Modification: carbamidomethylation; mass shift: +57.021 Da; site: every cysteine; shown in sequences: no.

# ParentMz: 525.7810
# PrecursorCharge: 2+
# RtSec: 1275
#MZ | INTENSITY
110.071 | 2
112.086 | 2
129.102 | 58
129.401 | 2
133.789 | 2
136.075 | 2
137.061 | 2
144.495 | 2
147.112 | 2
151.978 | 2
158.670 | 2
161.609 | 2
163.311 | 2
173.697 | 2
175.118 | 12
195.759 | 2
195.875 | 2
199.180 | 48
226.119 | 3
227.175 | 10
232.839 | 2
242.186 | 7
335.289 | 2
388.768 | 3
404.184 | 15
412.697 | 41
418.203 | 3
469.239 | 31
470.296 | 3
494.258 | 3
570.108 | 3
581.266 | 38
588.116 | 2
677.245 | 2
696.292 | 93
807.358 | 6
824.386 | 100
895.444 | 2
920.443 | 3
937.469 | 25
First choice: ILKDYNER 0.99
Monoisotopic mass: 1049.5506 Da | Mass error: -3.0 ppm | Intensity explained: 81% | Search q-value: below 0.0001 | Source protein: histidine kinase (Fjoh_3354, A5FEK4) | Position in protein: 201-208 | Precursor neutral mass: 1049.547 Da | Residues the ladder does not order: N6-E7
What each peak is: 112.09 imm R-17; 136.08 imm Y; 175.12 y1; 199.18 a2; 227.18 b2; 242.19 int(LK); 404.18 y6-17^2; 412.70 y6^2; 418.20 y3; 469.24 y7^2; 470.30 b4; 581.27 y4; 696.29 y5; 807.36 y6-17; 824.39 y6; 920.44 y7-17; 937.47 y7

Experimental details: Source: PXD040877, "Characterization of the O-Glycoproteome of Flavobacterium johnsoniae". The biological material was derived from Flavobacterium johnsoniae UW101. Recorded for this sample: strain: UW101; extract: SDS-PAGE gel bands, trypsin digest. Digestion enzyme: trypsin. Instrument used: Orbitrap Fusion Lumos.